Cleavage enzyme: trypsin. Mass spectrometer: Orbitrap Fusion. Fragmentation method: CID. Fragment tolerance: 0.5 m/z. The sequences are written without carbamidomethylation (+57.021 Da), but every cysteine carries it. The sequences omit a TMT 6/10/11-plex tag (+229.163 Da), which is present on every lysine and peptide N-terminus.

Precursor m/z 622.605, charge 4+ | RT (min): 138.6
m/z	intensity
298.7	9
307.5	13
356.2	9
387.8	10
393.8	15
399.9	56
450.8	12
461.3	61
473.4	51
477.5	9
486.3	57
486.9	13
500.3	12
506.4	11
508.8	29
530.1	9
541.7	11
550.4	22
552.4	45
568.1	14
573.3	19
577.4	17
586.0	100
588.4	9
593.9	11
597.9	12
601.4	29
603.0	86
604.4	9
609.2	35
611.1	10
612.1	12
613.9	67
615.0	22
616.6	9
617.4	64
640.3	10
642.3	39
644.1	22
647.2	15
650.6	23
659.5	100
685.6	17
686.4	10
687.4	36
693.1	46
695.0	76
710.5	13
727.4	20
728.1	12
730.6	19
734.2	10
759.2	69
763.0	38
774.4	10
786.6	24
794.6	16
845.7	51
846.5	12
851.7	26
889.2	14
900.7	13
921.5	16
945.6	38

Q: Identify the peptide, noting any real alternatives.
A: {"SLTGVVNAQALTSAFSPHTK": 0.99}

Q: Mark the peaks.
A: y5^2+ (399.9) | y6^2+ (473.4) | y2 (477.5) | y8^2+ (552.4) | b10^2+ (586.0) | b4 (588.4) | y9^2+ (603.0) | b11^2+ (642.3) | y10^2+ (659.5) | b5 (687.4) | b12^2+ (693.1) | y11^2+ (695.0) | y12^2+ (759.2) | b14-H2O^2+ (763.0) | b6 (786.6) | y13^2+ (794.6) | b15^2+ (845.7) | y14^2+ (851.7) | b16^2+ (889.2) | y6 (945.6)

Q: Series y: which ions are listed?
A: y2, y5, y6, y8, y9, y10, y11, y12, y13 and y14.

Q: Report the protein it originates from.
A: D-3-phosphoglycerate dehydrogenase (PHGDH, O43175), residues 311 to 330.